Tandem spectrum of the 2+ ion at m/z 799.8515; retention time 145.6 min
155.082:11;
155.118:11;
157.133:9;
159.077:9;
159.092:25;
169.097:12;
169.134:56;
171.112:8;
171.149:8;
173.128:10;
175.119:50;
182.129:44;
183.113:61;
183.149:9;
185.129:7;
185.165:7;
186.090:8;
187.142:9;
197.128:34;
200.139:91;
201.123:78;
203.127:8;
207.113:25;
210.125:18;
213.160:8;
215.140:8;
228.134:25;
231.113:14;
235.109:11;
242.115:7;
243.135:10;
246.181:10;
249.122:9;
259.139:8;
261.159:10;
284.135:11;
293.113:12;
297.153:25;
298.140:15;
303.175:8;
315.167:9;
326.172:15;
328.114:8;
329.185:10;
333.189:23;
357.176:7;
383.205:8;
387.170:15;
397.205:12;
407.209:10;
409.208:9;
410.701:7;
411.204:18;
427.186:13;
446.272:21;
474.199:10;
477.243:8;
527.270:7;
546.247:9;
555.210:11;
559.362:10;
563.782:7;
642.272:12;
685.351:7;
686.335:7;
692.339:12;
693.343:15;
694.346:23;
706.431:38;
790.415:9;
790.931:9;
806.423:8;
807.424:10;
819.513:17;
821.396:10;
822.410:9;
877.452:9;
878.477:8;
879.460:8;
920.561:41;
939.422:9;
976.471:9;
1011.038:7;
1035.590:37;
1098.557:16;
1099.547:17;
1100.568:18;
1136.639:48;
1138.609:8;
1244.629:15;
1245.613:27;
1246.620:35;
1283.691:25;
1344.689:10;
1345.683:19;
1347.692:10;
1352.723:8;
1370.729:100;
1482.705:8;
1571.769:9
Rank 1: [Gln->pyro-Glu]-QFQSWFDEAMQAK (highly likely, 90%)
Elemental formula: C73H99N17O22S | Explained intensity: 16% | Bonds covered: 4 of 12 | From protein: Pyridoxine/pyridoxamine 5'-phosphate oxidase (pdxH, Q1LK07) | Taxon: Cupriavidus metallidurans | Precursor neutral mass: 1597.688 Da
Peaks accounted for: y2-H2O at 200.139, y2-NH3 at 201.123, imm W at 159.092, b3 at 387.170, a2 at 231.113, b5-H2O at 642.272, y3-NH3 at 329.185, b4 at 474.199, y8 at 939.422, y4 at 477.243
Looks chimeric with: QVSFTDTIFIIGTR (2+, m/z 799.43): y1 at 175.119, b2 at 228.134, b3 at 315.167, y3 at 333.189, y4 at 446.272, y7 at 819.513, y8 at 920.561, y9 at 1035.590, y12 at 1370.729

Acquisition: Material from Cupriavidus metallidurans CH34 was analysed. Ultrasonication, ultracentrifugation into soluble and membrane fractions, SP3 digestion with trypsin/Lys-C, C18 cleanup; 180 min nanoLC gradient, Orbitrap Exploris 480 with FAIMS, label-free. Enzymatic digestion was performed using trypsin. Recorded with HCD fragmentation (instrument: Orbitrap Exploris 480).